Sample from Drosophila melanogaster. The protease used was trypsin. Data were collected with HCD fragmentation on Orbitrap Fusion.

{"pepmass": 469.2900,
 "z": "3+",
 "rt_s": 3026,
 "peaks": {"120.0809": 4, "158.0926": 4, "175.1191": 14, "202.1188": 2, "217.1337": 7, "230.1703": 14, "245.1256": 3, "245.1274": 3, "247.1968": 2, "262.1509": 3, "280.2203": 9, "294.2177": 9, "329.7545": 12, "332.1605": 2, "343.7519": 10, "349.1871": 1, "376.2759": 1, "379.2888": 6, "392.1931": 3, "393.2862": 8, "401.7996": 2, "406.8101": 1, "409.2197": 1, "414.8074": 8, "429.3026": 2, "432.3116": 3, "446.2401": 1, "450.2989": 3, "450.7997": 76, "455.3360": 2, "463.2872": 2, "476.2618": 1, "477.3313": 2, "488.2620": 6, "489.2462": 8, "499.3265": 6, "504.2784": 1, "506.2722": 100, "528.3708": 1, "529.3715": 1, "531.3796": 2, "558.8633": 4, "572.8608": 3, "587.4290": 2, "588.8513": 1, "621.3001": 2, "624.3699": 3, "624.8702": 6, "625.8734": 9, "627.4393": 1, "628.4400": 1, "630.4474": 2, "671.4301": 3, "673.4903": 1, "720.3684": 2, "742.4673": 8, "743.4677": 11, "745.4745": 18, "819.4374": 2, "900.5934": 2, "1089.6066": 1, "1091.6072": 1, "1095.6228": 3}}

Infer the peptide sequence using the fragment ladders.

Precursor m/z 469.2900, charge 3+, neutral mass 1404.848 Da.

y ions read from the C-terminal end; the starting point is water plus a proton (19.018):
y1 175.1191: +156.1013 = R
y2 262.1509: +87.0318 = S
y3 409.2197: +147.0688 = F
y4 506.2722: +97.0525 = P
y5 621.3001: +115.0279 = D
y6 720.3684: +99.0683 = V
y7 819.4374: +99.0690 = V
Gap between the last y ion and the whole peptide (MH+): 586.42 = K(+229.16) with the terminal +229.16

b ladder as read from the N-terminus, with a proton (1.007) as the base:
b1 587.4290: +586.4217 = K(+229.16) with the terminal +229.16
b(n) 900.5934: +313.1644 = a gap that this step does not resolve

Answer: the peptide is [TMT6plex]-K[TMT6plex]VVDPFSR, with calculated mass 1404.849 Da.

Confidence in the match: firm, 99%
Matched peaks:
m/z 506.2722: y4
m/z 450.7997: b4++
m/z 175.1191: y1
m/z 230.1703: whole tag
m/z 343.7519: b2++
m/z 294.2177: b1++
m/z 393.2862: b3++
m/z 489.2462: y4-NH3
m/z 217.1337: int PF-CO
m/z 499.3265: b5++
m/z 488.2620: y4-H2O
m/z 120.0809: F immonium
m/z 158.0926: y1-NH3
m/z 245.1256: y2-NH3
m/z 245.1274: int PF
m/z 572.8608: b6++
m/z 392.1931: y3-NH3
m/z 262.1509: y2
m/z 819.4374: y7
m/z 332.1605: int PFS
m/z 587.4290: b1
m/z 900.5934: b4
m/z 720.3684: y6
m/z 463.2872: p-H2O+++
m/z 621.3001: y5
m/z 409.2197: y3